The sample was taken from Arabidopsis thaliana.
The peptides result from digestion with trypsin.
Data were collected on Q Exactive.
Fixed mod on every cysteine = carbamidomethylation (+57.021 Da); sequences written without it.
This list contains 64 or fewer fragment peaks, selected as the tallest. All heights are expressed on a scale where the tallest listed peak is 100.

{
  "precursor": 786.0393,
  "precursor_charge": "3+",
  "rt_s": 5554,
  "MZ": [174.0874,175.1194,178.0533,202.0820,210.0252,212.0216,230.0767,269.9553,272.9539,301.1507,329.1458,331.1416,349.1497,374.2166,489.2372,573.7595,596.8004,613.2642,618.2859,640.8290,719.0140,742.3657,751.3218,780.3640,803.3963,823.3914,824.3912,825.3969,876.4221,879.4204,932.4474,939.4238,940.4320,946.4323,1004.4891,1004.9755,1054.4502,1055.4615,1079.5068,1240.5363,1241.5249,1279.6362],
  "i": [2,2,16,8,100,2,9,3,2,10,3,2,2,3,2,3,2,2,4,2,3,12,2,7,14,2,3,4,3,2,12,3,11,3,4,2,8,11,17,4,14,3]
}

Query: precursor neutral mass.
With 1.00728 as the proton mass, (m/z − 1.00728) × 3 = 2355.096 Da.

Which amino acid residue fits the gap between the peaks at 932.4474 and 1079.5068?
A gap of 147.0594 fits phenylalanine (F), residue mass 147.0684.

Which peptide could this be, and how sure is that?
* NSFKEDENLSLFEGKEDAQR (99%)

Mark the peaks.
- a2, 174.0874
- y1, 175.1194
- b2, 202.0820
- b3-H2O, 331.1416
- b3, 349.1497
- y3, 374.2166
- y4, 489.2372
- b10-H2O(2+), 573.7595
- y10(2+), 596.8004
- y5, 618.2859
- y18(3+), 719.0140
- p-NH3(3+), 780.3640
- y7, 803.3963
- y8, 932.4474
- y16(2+), 940.4320
- y17(2+), 1004.4891
- y9, 1079.5068
- y11, 1279.6362